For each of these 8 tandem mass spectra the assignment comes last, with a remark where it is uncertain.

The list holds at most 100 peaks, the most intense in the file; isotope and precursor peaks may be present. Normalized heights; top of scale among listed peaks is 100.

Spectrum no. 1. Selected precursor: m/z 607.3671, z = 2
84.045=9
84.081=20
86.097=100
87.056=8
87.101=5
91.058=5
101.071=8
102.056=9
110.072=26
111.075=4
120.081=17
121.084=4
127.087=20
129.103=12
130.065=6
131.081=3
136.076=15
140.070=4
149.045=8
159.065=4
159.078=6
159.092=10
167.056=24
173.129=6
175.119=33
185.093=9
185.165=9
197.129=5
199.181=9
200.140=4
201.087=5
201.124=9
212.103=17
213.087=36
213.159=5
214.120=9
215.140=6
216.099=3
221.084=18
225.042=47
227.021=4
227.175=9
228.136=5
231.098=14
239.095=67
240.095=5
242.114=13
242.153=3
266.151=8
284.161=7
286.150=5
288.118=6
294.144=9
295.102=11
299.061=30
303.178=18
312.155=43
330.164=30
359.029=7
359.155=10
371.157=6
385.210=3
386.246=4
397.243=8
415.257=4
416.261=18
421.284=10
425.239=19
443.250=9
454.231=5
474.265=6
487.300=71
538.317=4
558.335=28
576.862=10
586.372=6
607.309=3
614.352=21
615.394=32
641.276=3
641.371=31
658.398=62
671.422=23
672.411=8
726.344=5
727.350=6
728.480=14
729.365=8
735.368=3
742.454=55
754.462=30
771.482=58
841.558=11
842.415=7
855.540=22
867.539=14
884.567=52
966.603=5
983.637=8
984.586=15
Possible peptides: {"ETVLIK[Carbamyl]ALQR": "high, 90%"}
Calculated mass: 1212.7190 Da | Intensity explained: 48% | Order not fixed by the main ion series: E1-T2
Labelled peaks:
| m/z | ion |
|---|---|
| 84.045 | E-H2O immonium |
| 86.097 | L/I immonium |
| 87.101 | L/I immonium isotope |
| 101.071 | Q immonium |
| 102.056 | a1 |
| 173.129 | internal TV-CO |
| 175.119 | y1 |
| 185.165 | internal VL-CO |
| 199.181 | internal LI-CO |
| 201.124 | internal TV |
| 213.087 | b2-H2O |
| 213.159 | internal VL |
| 227.175 | internal LI |
| 231.098 | b2 |
| 286.150 | y2-NH3 |
| 303.178 | y2 |
| 312.155 | b3-H2O |
| 330.164 | b3 |
| 386.246 | y6++ |
| 415.257 | a4 |
| 416.261 | y3 |
| 425.239 | b4-H2O |
| 443.250 | b4 |
| 487.300 | y4 |
| 641.371 | y5-NH3 |
| 658.398 | y5 |
| 754.462 | y6-NH3 |
| 771.482 | y6 |
| 867.539 | y7-NH3 |
| 884.567 | y7 |
| 966.603 | y8-NH3 |
| 983.637 | y8 |

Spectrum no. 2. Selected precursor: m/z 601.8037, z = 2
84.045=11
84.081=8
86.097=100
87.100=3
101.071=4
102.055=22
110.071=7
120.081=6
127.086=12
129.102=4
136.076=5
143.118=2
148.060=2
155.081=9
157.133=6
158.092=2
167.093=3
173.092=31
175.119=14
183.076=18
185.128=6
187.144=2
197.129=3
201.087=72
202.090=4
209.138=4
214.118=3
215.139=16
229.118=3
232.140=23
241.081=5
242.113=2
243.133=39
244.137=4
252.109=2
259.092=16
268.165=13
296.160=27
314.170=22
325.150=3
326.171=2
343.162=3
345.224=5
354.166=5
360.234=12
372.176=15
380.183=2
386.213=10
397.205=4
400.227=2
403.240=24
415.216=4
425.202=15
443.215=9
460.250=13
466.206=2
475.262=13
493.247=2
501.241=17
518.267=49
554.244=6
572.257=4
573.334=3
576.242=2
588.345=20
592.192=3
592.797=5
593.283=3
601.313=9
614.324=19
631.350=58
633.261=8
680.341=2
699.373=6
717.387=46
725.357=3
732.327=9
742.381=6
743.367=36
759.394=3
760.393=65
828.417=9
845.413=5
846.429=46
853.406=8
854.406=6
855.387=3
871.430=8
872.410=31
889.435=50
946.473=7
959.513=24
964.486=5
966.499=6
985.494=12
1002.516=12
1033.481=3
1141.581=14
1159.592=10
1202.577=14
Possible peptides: {"EALEELDK[Carbamyl]GR": "high, 90%"}
Calculated mass: 1201.5939 Da | Intensity explained: 68% | Order not fixed by the main ion series: E1-A2
Labelled peaks:
| m/z | ion |
|---|---|
| 84.045 | E-H2O immonium |
| 86.097 | L/I immonium |
| 87.100 | L/I immonium isotope |
| 102.055 | a1 |
| 157.133 | internal AL-CO |
| 158.092 | y1-NH3 |
| 173.092 | a2 |
| 175.119 | y1 |
| 183.076 | b2-H2O |
| 185.128 | internal AL |
| 201.087 | b2 |
| 202.090 | b2 isotope |
| 215.139 | internal LE-CO |
| 229.118 | internal LD |
| 232.140 | y2 |
| 241.081 | internal EE-H2O |
| 243.133 | internal LE |
| 244.137 | internal LE isotope |
| 259.092 | internal EE |
| 296.160 | b3-H2O |
| 314.170 | b3 |
| 354.166 | internal LEE-H2O |
| 372.176 | internal LEE |
| 386.213 | y3-NH3 |
| 403.240 | y3 |
| 415.216 | a4 |
| 425.202 | b4-H2O |
| 443.215 | b4 |
| 493.247 | y8-NH3++ |
| 501.241 | y4-NH3 |
| 518.267 | y4 |
| 554.244 | b5-H2O |
| 572.257 | b5 |
| 592.797 | precursor-H2O++ |
| 614.324 | y5-NH3 |
| 631.350 | y5 |
| 742.381 | y6-H2O |
| 743.367 | y6-NH3 |
| 760.393 | y6 |
| 871.430 | y7-H2O |
| 872.410 | y7-NH3 |
| 889.435 | y7 |
| 985.494 | y8-NH3 |
| 1002.516 | y8 |

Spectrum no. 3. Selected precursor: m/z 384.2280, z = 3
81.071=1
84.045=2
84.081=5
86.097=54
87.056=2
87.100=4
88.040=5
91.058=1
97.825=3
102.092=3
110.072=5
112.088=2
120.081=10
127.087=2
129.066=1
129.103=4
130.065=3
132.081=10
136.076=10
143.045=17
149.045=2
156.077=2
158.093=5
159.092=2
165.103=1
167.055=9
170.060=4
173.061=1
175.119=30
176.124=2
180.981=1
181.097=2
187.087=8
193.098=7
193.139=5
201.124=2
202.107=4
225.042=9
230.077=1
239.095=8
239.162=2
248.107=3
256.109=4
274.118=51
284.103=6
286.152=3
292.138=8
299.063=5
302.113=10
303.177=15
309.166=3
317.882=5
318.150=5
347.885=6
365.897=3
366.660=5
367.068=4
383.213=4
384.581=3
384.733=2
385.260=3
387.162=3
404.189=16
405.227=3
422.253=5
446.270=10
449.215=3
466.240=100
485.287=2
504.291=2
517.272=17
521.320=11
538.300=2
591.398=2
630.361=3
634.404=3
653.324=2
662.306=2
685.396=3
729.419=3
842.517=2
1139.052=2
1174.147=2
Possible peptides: {"K[Carbamyl]HIVLLNDR": "moderate, 70%", "something unlisted": "very low, 30%"}
Labelled peaks:
| m/z | ion |
|---|---|
| 86.097 | L/I immonium |
| 87.056 | N immonium |
| 87.100 | L/I immonium isotope |
| 88.040 | D immonium |
| 110.072 | H immonium |
| 112.088 | R-NH3 immonium |
| 158.093 | y1-NH3 |
| 175.119 | y1 |
| 176.124 | y1 isotope |
| 292.138 | b2-NH3 |
| 309.166 | b2 |
| 387.162 | y3-NH3 |
| 404.189 | y3 |
| 405.227 | b3-NH3 |
| 422.253 | b3 |
| 504.291 | b4-NH3 |
| 517.272 | y4 |
| 521.320 | b4 |
| 630.361 | y5 |
| 634.404 | b5 |
| 729.419 | y6 |
| 842.517 | y7 |

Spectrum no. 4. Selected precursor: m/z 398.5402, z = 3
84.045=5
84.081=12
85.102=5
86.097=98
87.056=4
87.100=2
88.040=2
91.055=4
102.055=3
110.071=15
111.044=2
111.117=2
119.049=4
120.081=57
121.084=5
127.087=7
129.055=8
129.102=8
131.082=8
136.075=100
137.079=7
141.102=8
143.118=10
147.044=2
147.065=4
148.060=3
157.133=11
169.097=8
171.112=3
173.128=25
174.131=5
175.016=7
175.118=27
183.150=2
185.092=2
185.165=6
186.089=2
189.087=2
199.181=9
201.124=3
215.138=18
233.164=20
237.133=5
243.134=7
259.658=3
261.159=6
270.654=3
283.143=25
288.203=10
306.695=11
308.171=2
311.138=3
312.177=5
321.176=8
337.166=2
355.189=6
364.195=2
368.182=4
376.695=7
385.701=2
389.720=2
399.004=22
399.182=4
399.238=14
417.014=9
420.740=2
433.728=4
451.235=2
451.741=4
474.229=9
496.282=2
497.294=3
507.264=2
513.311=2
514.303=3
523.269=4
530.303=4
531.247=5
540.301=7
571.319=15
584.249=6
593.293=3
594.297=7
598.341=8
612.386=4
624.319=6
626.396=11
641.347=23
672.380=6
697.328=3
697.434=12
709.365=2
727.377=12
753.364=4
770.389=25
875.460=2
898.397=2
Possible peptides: {"YFIETGK[Carbamyl]HR": "high, 90%"}
Calculated mass: 1192.5989 Da | Intensity explained: 55% | Order not fixed by the main ion series: Y1-F2, G6-K7
Labelled peaks:
| m/z | ion |
|---|---|
| 84.045 | E-H2O immonium |
| 86.097 | L/I immonium |
| 87.100 | L/I immonium isotope |
| 102.055 | E immonium |
| 110.071 | H immonium |
| 120.081 | F immonium |
| 121.084 | F immonium isotope |
| 136.075 | Y immonium |
| 137.079 | Y immonium isotope |
| 175.118 | y1 |
| 215.138 | internal IE-CO |
| 233.164 | internal FI-CO |
| 243.134 | internal IE |
| 261.159 | internal FI |
| 270.654 | y4++ |
| 283.143 | a2 |
| 311.138 | b2 |
| 312.177 | y2 |
| 321.176 | y5++ |
| 376.695 | y6-H2O++ |
| 385.701 | y6++ |
| 433.728 | y7-NH3++ |
| 507.264 | y8-NH3++ |
| 523.269 | y4-NH3 |
| 540.301 | y4 |
| 624.319 | y5-NH3 |
| 641.347 | y5 |
| 753.364 | y6-NH3 |
| 770.389 | y6 |

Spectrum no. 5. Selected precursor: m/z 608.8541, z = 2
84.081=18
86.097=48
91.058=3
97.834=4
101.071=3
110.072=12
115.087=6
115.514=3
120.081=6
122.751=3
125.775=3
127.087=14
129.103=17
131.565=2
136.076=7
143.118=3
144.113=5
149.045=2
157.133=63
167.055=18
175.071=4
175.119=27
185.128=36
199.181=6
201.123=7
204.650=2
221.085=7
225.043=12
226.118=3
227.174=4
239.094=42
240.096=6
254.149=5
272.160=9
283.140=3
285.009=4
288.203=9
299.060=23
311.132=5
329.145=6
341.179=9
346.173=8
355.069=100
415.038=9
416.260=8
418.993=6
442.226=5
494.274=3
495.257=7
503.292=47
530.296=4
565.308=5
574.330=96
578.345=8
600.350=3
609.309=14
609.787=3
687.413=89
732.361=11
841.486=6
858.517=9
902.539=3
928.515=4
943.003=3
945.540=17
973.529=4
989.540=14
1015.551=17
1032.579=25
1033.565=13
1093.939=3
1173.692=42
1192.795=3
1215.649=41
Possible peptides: {"ALSSK[Carbamyl]LASQLR": "high, 90%"}
Calculated mass: 1215.6935 Da | Intensity explained: 50% | Order not fixed by the main ion series: A1-L2
Labelled peaks:
| m/z | ion |
|---|---|
| 86.097 | L/I immonium |
| 101.071 | Q immonium |
| 157.133 | a2 |
| 175.071 | internal SS |
| 175.119 | y1 |
| 185.128 | b2 |
| 201.123 | internal LS |
| 254.149 | b3-H2O |
| 272.160 | b3 |
| 288.203 | y2 |
| 341.179 | b4-H2O |
| 346.173 | internal SSK[Carbamyl] |
| 416.260 | y3 |
| 503.292 | y4 |
| 530.296 | b5 |
| 574.330 | y5 |
| 687.413 | y6 |
| 841.486 | y7-NH3 |
| 858.517 | y7 |
| 928.515 | y8-NH3 |
| 945.540 | y8 |
| 1015.551 | y9-NH3 |
| 1032.579 | y9 |

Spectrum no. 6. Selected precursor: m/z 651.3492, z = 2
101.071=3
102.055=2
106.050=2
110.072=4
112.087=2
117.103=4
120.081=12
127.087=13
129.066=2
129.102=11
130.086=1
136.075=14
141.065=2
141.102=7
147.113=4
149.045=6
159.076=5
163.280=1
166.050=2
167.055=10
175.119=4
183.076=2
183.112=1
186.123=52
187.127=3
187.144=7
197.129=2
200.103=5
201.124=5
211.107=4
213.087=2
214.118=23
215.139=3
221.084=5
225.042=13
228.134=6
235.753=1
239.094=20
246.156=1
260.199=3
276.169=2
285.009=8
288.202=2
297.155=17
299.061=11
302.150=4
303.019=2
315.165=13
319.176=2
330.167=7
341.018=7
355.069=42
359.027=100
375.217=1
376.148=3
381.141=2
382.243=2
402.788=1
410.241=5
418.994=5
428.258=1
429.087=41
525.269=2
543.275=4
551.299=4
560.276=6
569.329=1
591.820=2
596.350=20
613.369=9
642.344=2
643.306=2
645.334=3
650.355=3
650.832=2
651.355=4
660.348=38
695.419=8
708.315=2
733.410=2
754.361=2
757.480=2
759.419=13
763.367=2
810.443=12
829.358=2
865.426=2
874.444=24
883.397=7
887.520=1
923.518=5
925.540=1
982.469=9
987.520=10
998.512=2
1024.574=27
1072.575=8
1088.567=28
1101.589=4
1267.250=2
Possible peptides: {"[Carbamidomethyl]-GVTIDVPAM[Oxidation]VAR": "moderate, 65%", "something unlisted": "very low, 35%"}
Labelled peaks:
| m/z | ion |
|---|---|
| 112.087 | R-NH3 immonium |
| 175.119 | y1 |
| 186.123 | a2 |
| 187.127 | a2 isotope |
| 214.118 | b2 |
| 246.156 | y2 |
| 297.155 | b3-H2O |
| 315.165 | b3 |
| 330.167 | internal TID |
| 410.241 | b4-H2O |
| 428.258 | y4-CH4SO |
| 525.269 | b5-H2O |
| 543.275 | b5 |
| 596.350 | y6-CH4SO |
| 642.344 | b6 |
| 660.348 | y6 |
| 695.419 | y7-CH4SO |
| 759.419 | y7 |
| 810.443 | b8 |
| 874.444 | y8 |
| 987.520 | y9 |
| 1024.574 | y10-CH4SO |
| 1088.567 | y10 |

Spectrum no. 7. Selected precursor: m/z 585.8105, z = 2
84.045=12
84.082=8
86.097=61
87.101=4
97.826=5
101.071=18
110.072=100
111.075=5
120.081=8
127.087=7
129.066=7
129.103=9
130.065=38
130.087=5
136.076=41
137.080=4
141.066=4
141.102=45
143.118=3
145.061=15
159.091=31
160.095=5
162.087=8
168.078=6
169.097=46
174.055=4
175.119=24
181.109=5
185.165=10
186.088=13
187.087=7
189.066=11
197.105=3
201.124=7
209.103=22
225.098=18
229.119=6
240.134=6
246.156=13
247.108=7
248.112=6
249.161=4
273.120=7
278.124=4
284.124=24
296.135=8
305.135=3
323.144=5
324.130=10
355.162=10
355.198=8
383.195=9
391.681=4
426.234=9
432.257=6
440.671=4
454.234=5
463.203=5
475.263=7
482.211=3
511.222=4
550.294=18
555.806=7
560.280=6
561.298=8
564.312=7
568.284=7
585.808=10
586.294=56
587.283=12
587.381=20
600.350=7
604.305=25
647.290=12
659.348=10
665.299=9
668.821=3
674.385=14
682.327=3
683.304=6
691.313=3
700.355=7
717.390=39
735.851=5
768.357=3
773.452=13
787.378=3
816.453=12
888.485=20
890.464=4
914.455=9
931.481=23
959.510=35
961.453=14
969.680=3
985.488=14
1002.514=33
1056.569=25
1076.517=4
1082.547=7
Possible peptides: {"APADVIEK[Carbamyl]ER": "high, 90%"}
Calculated mass: 1169.6041 Da | Intensity explained: 39% | Order not fixed by the main ion series: K8-E9
Labelled peaks:
| m/z | ion |
|---|---|
| 84.045 | E-H2O immonium |
| 86.097 | L/I immonium |
| 87.101 | L/I immonium isotope |
| 141.102 | a2 |
| 169.097 | b2 |
| 175.119 | y1 |
| 240.134 | b3 |
| 284.124 | internal PAD |
| 355.162 | b4 |
| 383.195 | internal PADV |
| 426.234 | a5 |
| 454.234 | b5 |
| 475.263 | y3 |
| 550.294 | y9++ |
| 585.808 | precursor++ |
| 586.294 | y4-H2O |
| 604.305 | y4 |
| 717.390 | y5 |
| 816.453 | y6 |
| 914.455 | y7-NH3 |
| 931.481 | y7 |
| 985.488 | y8-NH3 |
| 1002.514 | y8 |
| 1082.547 | y9-NH3 |

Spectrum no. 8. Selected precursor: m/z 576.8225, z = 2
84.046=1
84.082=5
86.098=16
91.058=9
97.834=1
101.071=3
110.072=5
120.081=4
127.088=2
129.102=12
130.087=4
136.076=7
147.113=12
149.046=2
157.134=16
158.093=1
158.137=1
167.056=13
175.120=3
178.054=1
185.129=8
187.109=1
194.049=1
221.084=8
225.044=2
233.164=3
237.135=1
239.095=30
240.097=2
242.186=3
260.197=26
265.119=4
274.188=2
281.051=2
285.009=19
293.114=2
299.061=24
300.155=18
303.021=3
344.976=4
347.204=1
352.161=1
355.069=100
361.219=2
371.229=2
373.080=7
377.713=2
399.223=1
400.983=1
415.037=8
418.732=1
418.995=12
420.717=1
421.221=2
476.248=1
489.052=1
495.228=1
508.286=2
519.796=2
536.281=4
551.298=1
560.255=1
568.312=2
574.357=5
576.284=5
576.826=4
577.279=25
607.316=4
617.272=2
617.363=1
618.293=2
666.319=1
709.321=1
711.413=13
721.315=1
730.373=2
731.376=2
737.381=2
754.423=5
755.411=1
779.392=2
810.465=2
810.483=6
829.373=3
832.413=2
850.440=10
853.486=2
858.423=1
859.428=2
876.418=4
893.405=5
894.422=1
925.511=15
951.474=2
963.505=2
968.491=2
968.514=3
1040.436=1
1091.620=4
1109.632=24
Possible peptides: {"ALDVHAK[Carbamyl]DLK": "high, 85%", "something unlisted": "very low, 15%"}
Calculated mass: 1151.6299 Da | Intensity explained: 27% | Order not fixed by the main ion series: A1-L2, K7-D8
Labelled peaks:
| m/z | ion |
|---|---|
| 86.098 | L/I immonium |
| 110.072 | H immonium |
| 129.102 | y1-H2O |
| 130.087 | y1-NH3 |
| 147.113 | y1 |
| 157.134 | a2 |
| 158.137 | a2 isotope |
| 185.129 | b2 |
| 242.186 | y2-H2O |
| 260.197 | y2 |
| 300.155 | b3 |
| 352.161 | internal DVH |
| 371.229 | a4 |
| 377.713 | y6++ |
| 399.223 | b4 |
| 418.732 | y7-NH3++ |
| 476.248 | y8-NH3++ |
| 495.228 | internal HAK[Carbamyl]D |
| 508.286 | a5 |
| 536.281 | b5 |
| 568.312 | precursor-NH3++ |
| 576.826 | precursor++ |
| 607.316 | b6 |
| 617.363 | y5 |
| 754.423 | y6 |
| 853.486 | y7 |
| 876.418 | b8-NH3 |
| 968.514 | y8 |

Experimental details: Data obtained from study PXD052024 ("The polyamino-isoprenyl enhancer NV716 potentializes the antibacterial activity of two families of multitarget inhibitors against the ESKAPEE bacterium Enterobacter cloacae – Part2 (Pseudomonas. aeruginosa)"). Origin (species): Pseudomonas aeruginosa BWHPSA046. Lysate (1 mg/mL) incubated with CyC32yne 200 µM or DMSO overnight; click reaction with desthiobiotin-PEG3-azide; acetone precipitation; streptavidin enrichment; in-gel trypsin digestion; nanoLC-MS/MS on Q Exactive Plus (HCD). The peptides result from digestion with trypsin. The experiment used Q Exactive Plus as its mass spectrometer. Multiply charged fragments may be listed at their singly charged m/z, since the data were charge-deconvoluted.